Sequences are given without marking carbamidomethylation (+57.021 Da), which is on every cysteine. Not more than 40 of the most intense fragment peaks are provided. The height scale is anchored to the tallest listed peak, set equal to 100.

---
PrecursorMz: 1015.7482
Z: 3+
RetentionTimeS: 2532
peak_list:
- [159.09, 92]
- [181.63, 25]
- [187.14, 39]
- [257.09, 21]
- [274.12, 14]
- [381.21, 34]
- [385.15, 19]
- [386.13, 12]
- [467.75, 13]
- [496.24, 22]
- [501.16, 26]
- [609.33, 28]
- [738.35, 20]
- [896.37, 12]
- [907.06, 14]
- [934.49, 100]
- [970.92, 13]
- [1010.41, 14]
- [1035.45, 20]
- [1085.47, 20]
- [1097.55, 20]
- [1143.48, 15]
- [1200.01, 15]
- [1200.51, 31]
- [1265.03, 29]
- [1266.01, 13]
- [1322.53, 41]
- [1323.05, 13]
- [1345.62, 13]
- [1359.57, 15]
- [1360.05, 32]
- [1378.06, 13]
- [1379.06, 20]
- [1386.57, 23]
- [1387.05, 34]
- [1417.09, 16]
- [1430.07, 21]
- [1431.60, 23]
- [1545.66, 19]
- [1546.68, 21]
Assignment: WSEDENDTEEQHSNSCYPVEIDSFK
Certainty: probable, 90%
Mods: only the fixed ones; Chemical formula: C128H181N33O52S; Theoretical neutral mass: 3044.2254 Da; Error: -0.9 ppm; Intensity explained: 51%; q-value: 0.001; Species: Saccharomyces cerevisiae; Observed mass: 3044.223 Da; Order not shown by the fragments: E3-E5, N6-D7, T8-H12, S13-C16, P18-V19, S23-K25
Interpreted peaks:
immonium W 159.09
b2+ 274.12
y3+ 381.21
b3-H2O+ 385.15
y8++ 467.75
y4+ 496.24
y5+ 609.33
y6+ 738.35
y8+ 934.49
y18++ 1085.47
y9+ 1097.55
y20++ 1200.01
y20++ iso1 1200.51
y23-NH3++ 1378.06
y23++ 1386.57
y24++ 1430.07
y13+ 1545.66

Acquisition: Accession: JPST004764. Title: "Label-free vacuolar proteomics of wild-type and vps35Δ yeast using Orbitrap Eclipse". Material from Saccharomyces cerevisiae was analysed. The sample: strain: BY4741; material: isolated vacuoles; genotype: vps35 deletion; time: stationary phase. The digesting enzyme was trypsin. Mass spectrometer: Orbitrap Eclipse. Fragmentation method: HCD.